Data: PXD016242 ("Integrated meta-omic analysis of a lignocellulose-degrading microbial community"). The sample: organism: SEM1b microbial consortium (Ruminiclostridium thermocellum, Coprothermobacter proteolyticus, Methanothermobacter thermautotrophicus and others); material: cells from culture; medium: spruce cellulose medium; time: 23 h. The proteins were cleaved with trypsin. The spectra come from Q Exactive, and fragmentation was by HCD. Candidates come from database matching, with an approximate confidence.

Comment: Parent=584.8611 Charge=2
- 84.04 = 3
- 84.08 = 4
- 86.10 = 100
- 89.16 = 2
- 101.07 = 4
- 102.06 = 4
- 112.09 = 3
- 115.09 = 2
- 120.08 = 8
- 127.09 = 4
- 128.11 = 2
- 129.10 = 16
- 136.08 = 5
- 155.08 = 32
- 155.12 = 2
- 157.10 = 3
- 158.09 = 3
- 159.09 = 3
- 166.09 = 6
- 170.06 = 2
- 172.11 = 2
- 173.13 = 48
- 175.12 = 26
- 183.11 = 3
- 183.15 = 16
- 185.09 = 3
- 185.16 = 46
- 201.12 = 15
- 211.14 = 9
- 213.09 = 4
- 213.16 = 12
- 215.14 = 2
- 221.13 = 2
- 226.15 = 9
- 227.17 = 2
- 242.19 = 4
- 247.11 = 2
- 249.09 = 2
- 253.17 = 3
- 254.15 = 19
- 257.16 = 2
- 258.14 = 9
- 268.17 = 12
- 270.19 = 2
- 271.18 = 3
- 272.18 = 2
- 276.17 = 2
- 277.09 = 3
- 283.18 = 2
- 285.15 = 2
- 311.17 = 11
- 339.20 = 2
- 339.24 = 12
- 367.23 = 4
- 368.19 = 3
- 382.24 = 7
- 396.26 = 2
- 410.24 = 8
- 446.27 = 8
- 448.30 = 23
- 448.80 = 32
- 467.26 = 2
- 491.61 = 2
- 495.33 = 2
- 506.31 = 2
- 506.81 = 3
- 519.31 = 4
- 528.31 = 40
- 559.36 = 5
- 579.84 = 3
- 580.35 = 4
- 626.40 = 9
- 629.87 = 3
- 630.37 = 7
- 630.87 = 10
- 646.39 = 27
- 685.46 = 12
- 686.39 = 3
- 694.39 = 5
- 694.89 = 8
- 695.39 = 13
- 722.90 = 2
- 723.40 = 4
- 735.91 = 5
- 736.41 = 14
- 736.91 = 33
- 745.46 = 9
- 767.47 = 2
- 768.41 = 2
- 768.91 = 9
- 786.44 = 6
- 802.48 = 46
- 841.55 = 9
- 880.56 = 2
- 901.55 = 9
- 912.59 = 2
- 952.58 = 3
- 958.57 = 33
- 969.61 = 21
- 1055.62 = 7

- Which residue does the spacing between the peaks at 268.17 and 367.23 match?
  The interval measures 99.06 and matches valine (V), residue mass 99.07.

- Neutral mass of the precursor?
  The calculation (m/z − 1.00728) × 2 returns 1167.708 Da.

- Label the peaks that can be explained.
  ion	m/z
y1 +R	175.12
y2 +T	276.17
y4 +GL	446.27
y5 +I	559.36
y6 +S	646.39
y7 +V	745.46
y8 +G	802.48
y9 +V	901.55
y10 +G	958.57
y11 +P	1055.62
y11^2+	528.31
b2 +LP	211.14
b3 +G	268.17
b4 +V	367.23
y1-NH3	158.09
y11-H2O^2+	519.31
a2	183.15
a4	339.24
internal PGV	254.15
internal SIG	258.14
internal PGVG	311.17
internal PGVGV	410.24
imm. L/I	86.10
imm. R-NH3	112.09

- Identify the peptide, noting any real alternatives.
  LPGVGVSIGLTR
Reliability: 0.90
Could also be: nothing close

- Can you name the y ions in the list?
  y1, y2, y4, y5, y6, y7, y8, y9, y10 and y11.

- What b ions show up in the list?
  b2, b3 and b4.